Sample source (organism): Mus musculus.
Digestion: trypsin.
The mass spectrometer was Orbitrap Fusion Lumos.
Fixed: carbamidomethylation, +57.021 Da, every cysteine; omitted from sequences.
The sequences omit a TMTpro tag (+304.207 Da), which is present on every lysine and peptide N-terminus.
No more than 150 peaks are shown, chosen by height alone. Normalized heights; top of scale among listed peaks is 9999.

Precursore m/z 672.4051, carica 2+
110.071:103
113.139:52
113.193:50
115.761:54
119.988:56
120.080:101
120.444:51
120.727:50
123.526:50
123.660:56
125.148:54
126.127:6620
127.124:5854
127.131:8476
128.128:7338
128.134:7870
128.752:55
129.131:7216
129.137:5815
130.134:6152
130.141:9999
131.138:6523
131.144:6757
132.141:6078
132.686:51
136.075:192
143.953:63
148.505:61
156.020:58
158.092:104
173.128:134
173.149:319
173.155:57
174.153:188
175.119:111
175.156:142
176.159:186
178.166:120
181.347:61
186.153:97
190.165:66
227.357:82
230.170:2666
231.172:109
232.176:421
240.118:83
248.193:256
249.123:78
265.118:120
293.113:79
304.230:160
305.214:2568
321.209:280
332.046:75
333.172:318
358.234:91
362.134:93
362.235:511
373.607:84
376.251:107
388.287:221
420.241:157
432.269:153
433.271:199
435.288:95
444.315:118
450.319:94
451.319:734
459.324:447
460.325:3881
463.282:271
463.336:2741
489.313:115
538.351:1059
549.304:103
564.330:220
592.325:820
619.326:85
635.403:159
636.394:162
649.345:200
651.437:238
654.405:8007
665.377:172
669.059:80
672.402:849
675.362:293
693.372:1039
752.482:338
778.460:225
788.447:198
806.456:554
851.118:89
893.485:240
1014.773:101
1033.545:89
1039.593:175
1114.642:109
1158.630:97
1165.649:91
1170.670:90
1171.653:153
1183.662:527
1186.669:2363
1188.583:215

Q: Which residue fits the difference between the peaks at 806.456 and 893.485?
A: The gap is 87.029, which matches serine (S), residue mass 87.032.

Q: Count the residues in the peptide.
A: Length: 7 residues.

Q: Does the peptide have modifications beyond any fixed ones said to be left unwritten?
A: No.

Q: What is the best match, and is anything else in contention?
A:
1. GTETISK (prob. 0.98)

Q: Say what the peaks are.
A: 451.319 is y1, 538.351 is y2, 651.437 is y3, 752.482 is y4, 362.235 is b1, 463.282 is b2, 592.325 is b3, 693.372 is b4, 806.456 is b5, 893.485 is b6, 675.362 is b4-18, 788.447 is b5-18, 435.288 is a2, 564.330 is a3, 665.377 is a4, 778.460 is a5, 672.402 is precursor^2, 305.214 is tag ion, 126.127 is reporter, 127.124 is reporter, 127.131 is reporter, 128.128 is reporter, 128.134 is reporter, 129.131 is reporter, 129.137 is reporter, 130.134 is reporter, 130.141 is reporter, 131.138 is reporter, 131.144 is reporter, 132.141 is reporter

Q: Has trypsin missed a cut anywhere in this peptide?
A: Zero.